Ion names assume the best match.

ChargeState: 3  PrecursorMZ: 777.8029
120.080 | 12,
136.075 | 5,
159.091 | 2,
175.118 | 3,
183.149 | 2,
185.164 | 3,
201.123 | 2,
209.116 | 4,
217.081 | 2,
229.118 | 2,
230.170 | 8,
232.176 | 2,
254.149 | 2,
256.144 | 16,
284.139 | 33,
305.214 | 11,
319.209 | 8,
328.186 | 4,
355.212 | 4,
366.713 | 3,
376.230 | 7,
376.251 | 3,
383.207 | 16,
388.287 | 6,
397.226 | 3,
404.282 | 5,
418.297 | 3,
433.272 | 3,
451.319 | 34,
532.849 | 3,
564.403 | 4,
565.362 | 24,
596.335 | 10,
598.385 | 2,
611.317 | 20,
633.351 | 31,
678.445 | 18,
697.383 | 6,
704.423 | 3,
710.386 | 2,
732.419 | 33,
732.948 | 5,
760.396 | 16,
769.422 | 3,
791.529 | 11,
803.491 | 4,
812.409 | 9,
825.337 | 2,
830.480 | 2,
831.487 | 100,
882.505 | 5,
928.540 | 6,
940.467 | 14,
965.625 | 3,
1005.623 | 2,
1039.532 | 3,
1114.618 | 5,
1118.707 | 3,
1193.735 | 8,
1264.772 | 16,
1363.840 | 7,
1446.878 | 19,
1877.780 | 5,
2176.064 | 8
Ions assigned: 451.319 [y1 +K[+304.2071]] | 565.362 [y2 +N] | 678.445 [y3 +L] | 791.529 [y4 +I] | 1005.623 [y6 +DV] | 1118.707 [y7 +L] | 404.282 [b1 +[+304.2071]-V] | 633.351 [b3 +ND] | 732.419 [b4 +V] | 831.487 [b5 +V] | 928.540 [b6 +P] | 1114.618 [b7 +W] | 704.423 [a4] | 803.491 [a5] | 201.123 [internal LD-CO] | 229.118 [internal LD] | 256.144 [internal PW-CO] | 284.139 [internal PW] | 328.186 [internal VLD] | 383.207 [internal VPW] | 611.317 [internal PWVLD] | 710.386 [internal PWVLDV] | 159.091 [immonium W] | 305.214 [intact tag]
Suggested sequence: [+304.2071]-VNDVVPWVLDVILNK[+304.2071] [almost certain]
Mods: a TMTpro tag on the N-terminus and a TMTpro tag on K15
Calculated monoisotopic mass: 2330.3859 Da
Explained intensity: 62%
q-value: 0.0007
From protein: Proteasome adapter and scaffold protein ECM29 (Ecpas, Q6PDI5)
Observed mass: 2330.387 Da

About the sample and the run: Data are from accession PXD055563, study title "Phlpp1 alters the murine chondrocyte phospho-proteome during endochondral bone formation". Organism: Mus musculus. Conditions of this sample: material: chondrocytes; extract: total protein (unenriched); fraction: 12. The digestion used trypsin. Instrument | Orbitrap Fusion Lumos.